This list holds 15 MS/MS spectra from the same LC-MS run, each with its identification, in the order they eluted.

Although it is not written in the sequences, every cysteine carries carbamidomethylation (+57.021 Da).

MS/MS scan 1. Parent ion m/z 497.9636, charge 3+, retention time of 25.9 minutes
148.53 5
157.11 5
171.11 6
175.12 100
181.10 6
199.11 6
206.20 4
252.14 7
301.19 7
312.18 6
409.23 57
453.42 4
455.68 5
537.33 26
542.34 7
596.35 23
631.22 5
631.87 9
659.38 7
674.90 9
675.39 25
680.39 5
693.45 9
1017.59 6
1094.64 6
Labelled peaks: {"y(1)": 175.12, "y(10)²⁺": 596.35, "b(3)": 301.19, "b(12)²⁺": 659.38, "y(9)": 1094.64, "PT-H2O internal": 181.10, "PT-CO internal": 171.11, "y(2)": 312.18, "PT internal": 199.11, "y(1)-H2O": 157.11}
First choice: TAKPKPTKKAEHR
Confidence: 90%
Runners-up: none close
Molecular formula: C65H114N22O18 | From protein: Triadin (TRDN, Q13061)

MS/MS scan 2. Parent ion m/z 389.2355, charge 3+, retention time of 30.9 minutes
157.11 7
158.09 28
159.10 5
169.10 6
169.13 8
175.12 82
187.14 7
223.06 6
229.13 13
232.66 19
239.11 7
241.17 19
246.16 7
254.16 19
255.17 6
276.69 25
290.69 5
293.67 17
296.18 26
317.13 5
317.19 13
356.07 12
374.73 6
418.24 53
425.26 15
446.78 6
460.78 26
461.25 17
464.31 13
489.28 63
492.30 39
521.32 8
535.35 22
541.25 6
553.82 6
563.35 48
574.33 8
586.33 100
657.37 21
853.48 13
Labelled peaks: {"y(6)": 586.33, "y(1)": 175.12, "y(5)": 489.28, "y(4)": 418.24, "b(5)-NH3": 563.35, "b(4)-NH3": 492.30, "y(1)-NH3": 158.09, "b(9)²⁺": 460.78, "b(2)-NH3": 296.18, "y(7)": 657.37, "RP internal": 254.16, "y(6)²⁺": 293.67, "b(8)²⁺": 425.26, "y(3)": 317.19, "y(2)-NH3": 229.13, "b(2)²⁺": 157.11, "y(2)": 246.16, "AP internal": 169.10, "b(4)²⁺": 255.17, "b(7)²⁺": 374.73, "b(5)²⁺": 290.69, "y(3)²⁺": 159.10}
First choice: RRPVAPATAAR
Confidence: 99%
Runners-up: none close
Molecular formula: C49H88N20O13 | From protein: Coiled-coil domain-containing protein 71L (CCDC71L, Q8N9Z2)

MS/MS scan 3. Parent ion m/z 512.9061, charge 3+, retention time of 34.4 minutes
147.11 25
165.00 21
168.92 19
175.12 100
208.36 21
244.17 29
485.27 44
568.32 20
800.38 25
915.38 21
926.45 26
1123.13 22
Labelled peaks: {"y(5)": 485.27, "y(2)": 244.17, "y(1)": 147.11, "b(8)": 915.38}
First choice: LAHCSVCSHPGSPK
Confidence: 90%
Runners-up: none close
Molecular formula: C63H101N21O20S2 | From protein: Flap endonuclease GEN homolog 1 (GEN1, Q17RS7)

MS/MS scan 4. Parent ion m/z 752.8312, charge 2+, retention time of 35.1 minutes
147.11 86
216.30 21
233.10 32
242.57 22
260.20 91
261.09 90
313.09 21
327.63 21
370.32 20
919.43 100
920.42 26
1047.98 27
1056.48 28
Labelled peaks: {"y(7)": 919.43, "y(2)": 260.20, "b(2)": 261.09, "y(1)": 147.11, "a(2)": 233.10, "y(8)": 1056.48}
First choice: METSHNQCQELK
Confidence: 90%
Runners-up: none close
Molecular formula: C59H97N19O23S2 | From protein: CAP-Gly domain-containing linker protein 1 (CLIP1, P30622)

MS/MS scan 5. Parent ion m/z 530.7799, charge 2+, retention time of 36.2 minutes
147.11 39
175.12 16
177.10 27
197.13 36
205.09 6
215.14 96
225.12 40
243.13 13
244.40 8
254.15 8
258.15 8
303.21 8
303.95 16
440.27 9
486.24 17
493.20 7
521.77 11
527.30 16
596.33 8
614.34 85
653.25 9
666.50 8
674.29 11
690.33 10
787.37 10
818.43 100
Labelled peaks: {"y(7)": 818.43, "a(2)": 215.14, "y(5)": 614.34, "b(2)-H2O": 225.12, "y(1)": 147.11, "y(4)": 527.30, "b(2)": 243.13, "precursor-H2O²⁺": 521.77, "y(3)": 440.27, "y(2)": 303.21, "y(5)-H2O": 596.33}
First choice: ELGFSSHRK
Confidence: 99%
Runners-up: none close
Molecular formula: C46H73N15O14 | From protein: RNA cytidine acetyltransferase (NAT10, Q9H0A0)

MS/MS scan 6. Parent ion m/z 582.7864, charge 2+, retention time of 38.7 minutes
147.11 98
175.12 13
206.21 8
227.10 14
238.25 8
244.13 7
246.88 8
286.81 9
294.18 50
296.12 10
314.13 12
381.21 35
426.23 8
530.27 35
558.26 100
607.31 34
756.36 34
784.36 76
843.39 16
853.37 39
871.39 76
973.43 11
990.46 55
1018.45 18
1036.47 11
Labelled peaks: {"b(5)": 558.26, "y(1)": 147.11, "b(7)": 784.36, "b(8)": 871.39, "y(9)-H2O": 990.46, "y(2)": 294.18, "b(8)-H2O": 853.37, "a(5)": 530.27, "y(3)": 381.21, "y(5)": 607.31, "a(7)": 756.36, "b(9)": 1018.45, "PE internal": 227.10, "PES internal": 314.13, "PES-H2O internal": 296.12}
First choice: RDTNAPESFK
Confidence: 90%
Runners-up: none close
Molecular formula: C49H77N15O18 | From protein: Thyroid receptor-interacting protein 11 (TRIP11, Q15643)

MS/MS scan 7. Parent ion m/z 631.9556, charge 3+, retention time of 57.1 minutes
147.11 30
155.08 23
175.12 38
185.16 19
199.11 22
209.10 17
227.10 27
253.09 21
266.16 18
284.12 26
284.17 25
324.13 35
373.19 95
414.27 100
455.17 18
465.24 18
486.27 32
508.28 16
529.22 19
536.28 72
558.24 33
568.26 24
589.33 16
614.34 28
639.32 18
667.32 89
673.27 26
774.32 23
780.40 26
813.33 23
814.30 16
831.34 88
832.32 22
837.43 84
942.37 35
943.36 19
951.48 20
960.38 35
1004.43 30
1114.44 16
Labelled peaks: {"b(6)": 667.32, "y(7)": 831.34, "b(8)": 837.43, "b(5)": 536.28, "y(8)-H2O": 942.37, "y(8)": 960.38, "DHA internal": 324.13, "y(4)": 558.24, "y(1)": 147.11, "PE internal": 227.10, "GPE internal": 284.12, "b(7)": 780.40, "y(5)": 673.27, "y(2)": 284.17, "GP internal": 155.08, "y(6)": 774.32, "y(7)-H2O": 813.33, "PE-CO internal": 199.11, "DH internal": 253.09, "a(2)": 185.16, "y(9)²⁺": 529.22, "y(8)-NH3": 943.36, "a(6)": 639.32, "DHAM internal": 455.17, "b(4)": 465.24, "y(2)-H2O": 266.16, "HA internal": 209.10, "y(10)": 1114.44, "a(5)": 508.28, "y(7)-NH3": 814.30}
First choice: VLDHAMIGPEGTDNCHK
Confidence: 99%
Runners-up: none close
Molecular formula: C78H124N24O27S2 | From protein: Beta-catenin-like protein 1 (CTNNBL1, Q8WYA6)

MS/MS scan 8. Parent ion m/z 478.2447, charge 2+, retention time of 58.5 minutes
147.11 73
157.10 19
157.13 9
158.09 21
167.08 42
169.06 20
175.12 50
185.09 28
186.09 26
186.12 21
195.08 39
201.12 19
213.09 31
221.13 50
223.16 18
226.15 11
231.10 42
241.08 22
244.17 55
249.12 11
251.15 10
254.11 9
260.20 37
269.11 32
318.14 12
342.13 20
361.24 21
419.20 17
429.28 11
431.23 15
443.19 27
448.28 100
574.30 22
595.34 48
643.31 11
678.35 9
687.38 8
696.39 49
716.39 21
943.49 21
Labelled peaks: {"y(4)": 448.28, "y(1)": 147.11, "y(6)": 696.39, "y(5)": 595.34, "a(2)": 231.10, "y(2)": 260.20, "b(2)-H2O": 241.08, "y(3)": 361.24, "b(3)-H2O": 342.13}
First choice: EETFSTLK with an M+1 precursor
Confidence: 90%
Runners-up: none close
Molecular formula: C42H67N9O16

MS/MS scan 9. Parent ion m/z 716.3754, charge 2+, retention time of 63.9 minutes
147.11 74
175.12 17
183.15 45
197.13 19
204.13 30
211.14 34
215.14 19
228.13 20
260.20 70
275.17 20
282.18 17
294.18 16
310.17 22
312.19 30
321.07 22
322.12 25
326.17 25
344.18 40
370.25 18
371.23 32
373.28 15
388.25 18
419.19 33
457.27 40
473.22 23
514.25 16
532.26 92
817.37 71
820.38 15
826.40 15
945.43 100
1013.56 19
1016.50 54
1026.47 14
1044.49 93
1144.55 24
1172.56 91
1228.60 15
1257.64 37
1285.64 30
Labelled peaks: {"b(8)": 945.43, "b(9)": 1044.49, "b(10)": 1172.56, "y(1)": 147.11, "b(7)": 817.37, "y(2)": 260.20, "a(9)": 1016.50, "a(11)": 1257.64, "b(3)": 419.19, "y(3)-NH3": 371.23, "b(11)": 1285.64, "a(10)": 1144.55, "b(8)²⁺": 473.22, "QV internal": 228.13, "y(9)": 1013.56, "PV internal": 197.13, "y(3)": 388.25, "y(3)-H2O": 370.25}
First choice: MMRPVSDQVQIK
Confidence: 99%
Runners-up: none close
Molecular formula: C60H106N18O18S2 | From protein: PAT complex subunit CCDC47 (CCDC47, Q96A33)

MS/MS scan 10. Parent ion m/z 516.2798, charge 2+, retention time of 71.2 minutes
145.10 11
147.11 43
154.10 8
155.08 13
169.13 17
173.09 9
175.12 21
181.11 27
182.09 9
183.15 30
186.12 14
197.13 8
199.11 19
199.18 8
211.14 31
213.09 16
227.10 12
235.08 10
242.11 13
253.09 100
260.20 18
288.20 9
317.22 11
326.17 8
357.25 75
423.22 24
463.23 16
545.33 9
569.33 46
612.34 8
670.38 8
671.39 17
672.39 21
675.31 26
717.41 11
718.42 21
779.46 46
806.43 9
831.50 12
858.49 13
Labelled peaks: {"b(2)": 253.09, "y(3)": 357.25, "y(5)": 569.33, "y(7)": 779.46, "y(1)": 147.11, "PL internal": 211.14, "PL-CO internal": 183.15, "b(6)": 675.31, "DPLP internal": 423.22, "y(2)": 260.20, "DP internal": 213.09, "b(4)": 463.23, "b(2)-H2O": 235.08, "DPL internal": 326.17}
First choice: HDPLPDPLK
Confidence: 99%
Runners-up: none close
Molecular formula: C47H74N12O14 | From protein: Microtubule-associated protein 1S (MAP1S, Q66K74)

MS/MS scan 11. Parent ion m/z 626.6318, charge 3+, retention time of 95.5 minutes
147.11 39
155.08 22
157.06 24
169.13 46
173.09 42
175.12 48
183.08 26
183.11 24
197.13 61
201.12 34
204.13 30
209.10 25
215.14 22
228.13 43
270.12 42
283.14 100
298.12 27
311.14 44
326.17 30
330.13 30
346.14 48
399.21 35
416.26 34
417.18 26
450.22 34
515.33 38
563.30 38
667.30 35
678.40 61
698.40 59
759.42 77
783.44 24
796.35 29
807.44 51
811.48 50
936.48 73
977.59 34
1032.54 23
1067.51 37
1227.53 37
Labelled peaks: {"a(2)": 283.14, "y(1)": 175.12, "b(2)": 311.14, "y(10)": 1227.53, "y(9)": 1067.51, "y(3)": 399.21, "y(5)": 667.30, "y(6)": 796.35}
First choice: YFVQLCSALEHMHSR
Confidence: 99%
Runners-up: none close
Molecular formula: C82H124N24O23S2 | From protein: Serine/threonine-protein kinase Nek7 (NEK7, Q8TDX7)

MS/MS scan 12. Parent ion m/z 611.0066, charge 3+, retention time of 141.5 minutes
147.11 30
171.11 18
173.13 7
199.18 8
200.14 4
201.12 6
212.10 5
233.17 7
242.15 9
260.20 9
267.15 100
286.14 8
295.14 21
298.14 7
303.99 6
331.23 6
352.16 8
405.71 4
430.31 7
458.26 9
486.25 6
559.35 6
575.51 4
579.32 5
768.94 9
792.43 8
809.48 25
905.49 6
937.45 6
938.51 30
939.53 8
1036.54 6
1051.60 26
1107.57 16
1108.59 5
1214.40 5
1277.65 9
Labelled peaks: {"a(2)": 267.15, "y(8)": 938.51, "y(1)": 147.11, "y(9)": 1051.60, "y(7)": 809.48, "b(2)": 295.14, "GI internal": 171.11, "y(2)": 260.20, "y(14)²⁺": 768.94, "b(3)": 352.16, "GID internal": 286.14, "y(4)": 430.31, "SL-CO internal": 173.13, "y(3)": 331.23, "y(5)": 559.35, "SL internal": 201.12}
First choice: FFGIDSLIEHLEVAIK
Confidence: 99%
Runners-up: none close
Molecular formula: C87H135N19O24 | From protein: BTB/POZ domain-containing protein KCTD9 (KCTD9, Q7L273)

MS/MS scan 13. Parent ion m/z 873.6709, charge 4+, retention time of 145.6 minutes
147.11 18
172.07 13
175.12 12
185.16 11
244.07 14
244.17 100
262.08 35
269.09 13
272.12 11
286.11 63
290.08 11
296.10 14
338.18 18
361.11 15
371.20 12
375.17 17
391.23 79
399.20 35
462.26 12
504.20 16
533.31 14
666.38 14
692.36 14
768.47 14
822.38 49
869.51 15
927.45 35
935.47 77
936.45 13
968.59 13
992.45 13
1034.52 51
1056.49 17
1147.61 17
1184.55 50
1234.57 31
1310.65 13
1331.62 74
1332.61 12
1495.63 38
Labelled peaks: {"y(2)": 244.17, "y(3)": 391.23, "y(8)": 935.47, "y(9)": 1034.52, "y(7)": 822.38, "b(2)": 262.08, "y(1)": 147.11, "b(3)": 375.17, "y(10)": 1147.61, "CEA internal": 361.11, "y(5)": 533.31, "b(2)-H2O": 244.07, "y(4)": 462.26, "EAA internal": 272.12, "CE internal": 290.08}
First choice: CTLEAGAMTFHYIIEQGVCYLVLCEAAFPK
Confidence: 90%
Runners-up: none close
Molecular formula: C157H239N37O45S4 | From protein: Vesicle-trafficking protein SEC22b (SEC22B, O75396)

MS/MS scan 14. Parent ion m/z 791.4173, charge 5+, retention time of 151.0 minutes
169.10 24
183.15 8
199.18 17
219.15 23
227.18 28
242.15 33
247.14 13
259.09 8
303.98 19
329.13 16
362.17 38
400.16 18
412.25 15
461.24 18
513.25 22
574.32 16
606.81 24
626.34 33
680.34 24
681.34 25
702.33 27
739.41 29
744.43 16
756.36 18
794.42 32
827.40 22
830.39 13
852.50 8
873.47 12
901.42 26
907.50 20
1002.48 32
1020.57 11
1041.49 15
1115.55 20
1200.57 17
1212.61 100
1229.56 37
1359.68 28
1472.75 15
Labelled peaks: {"y(10)": 1212.61, "b(3)": 362.17, "PACALL internal": 626.34, "y(8)": 1002.48, "y(11)": 1359.68, "LL internal": 227.18, "y(5)": 702.33, "y(7)": 901.42, "PA internal": 169.10, "y(10)²⁺": 606.81, "y(11)²⁺": 680.34, "a(2)": 219.15, "PACAL internal": 513.25, "y(9)": 1115.55, "b(4)": 461.24, "APAC internal": 400.16, "LL-CO internal": 199.18, "b(11)-H2O": 1200.57, "PAC internal": 329.13, "b(7)": 744.43, "b(5)": 574.32, "y(12)": 1472.75, "b(2)": 247.14, "y(6)": 830.39, "b(8)": 873.47, "EE internal": 259.09}
First choice: FVDVLGLEEESLGSVPAPACALLLLFPLTAQHENFR
Confidence: 90%
Runners-up: none close
Molecular formula: C181H282N44O53S | From protein: Ubiquitin carboxyl-terminal hydrolase isozyme L1 (UCHL1, P09936)

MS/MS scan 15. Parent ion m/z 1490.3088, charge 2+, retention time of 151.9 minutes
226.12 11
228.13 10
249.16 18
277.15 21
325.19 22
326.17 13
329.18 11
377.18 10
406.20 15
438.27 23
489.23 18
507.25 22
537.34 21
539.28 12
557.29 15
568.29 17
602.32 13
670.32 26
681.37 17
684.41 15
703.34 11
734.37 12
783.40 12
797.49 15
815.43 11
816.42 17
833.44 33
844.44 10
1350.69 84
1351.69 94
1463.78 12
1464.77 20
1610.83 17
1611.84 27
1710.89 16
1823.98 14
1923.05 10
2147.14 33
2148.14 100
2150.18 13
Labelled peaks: {"y(11)+i": 1351.69, "y(11)": 1350.69, "b(7)": 833.44, "y(19)": 2147.14, "y(13)+i": 1611.84, "y(5)": 670.32, "PGAVL internal": 438.27, "b(4)": 507.25, "VPGA internal": 325.19, "b(2)": 277.15, "PGAVLV internal": 537.34, "y(12)+i": 1464.77, "b(4)-H2O": 489.23, "a(2)": 249.16, "PGWNLI internal": 681.37, "y(13)": 1610.83, "b(7)-NH3": 816.42, "PGWNL internal": 568.29, "b(3)": 406.20, "b(5)-H2O": 602.32, "y(12)": 1463.78, "b(6)": 734.37, "y(6)": 783.40, "PGA internal": 226.12, "TLN internal": 329.18, "b(7)-H2O": 815.43, "LN internal": 228.13}
First choice: YIETLNVPGAVLVFLPGWNLIYTMQK
Confidence: 90%
Runners-up: none close
Molecular formula: C143H219N31O36S | From protein: ATP-dependent RNA helicase A (DHX9, Q08211)

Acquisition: The analysed material came from Homo sapiens. The study asks how loss of the E3 ubiquitin ligase TRAF7, mutated in meningioma, rewires the proteome of primary meningeal cells. These shotgun proteome runs likely compare TRAF7 knockdown (shTRAF7) with GFP control knockdown (shGFP), in triplicate. Tryptic digests of meningeal cells; about 3 µg peptides on an Ultimate 3000 RSLCnano with in-house C18 column and 140 min gradient, coupled to a Q Exactive HF; data-dependent top-16 acquisition, positive mode, HCD. For digestion, trypsin was used. The peptides were measured on Q Exactive HF.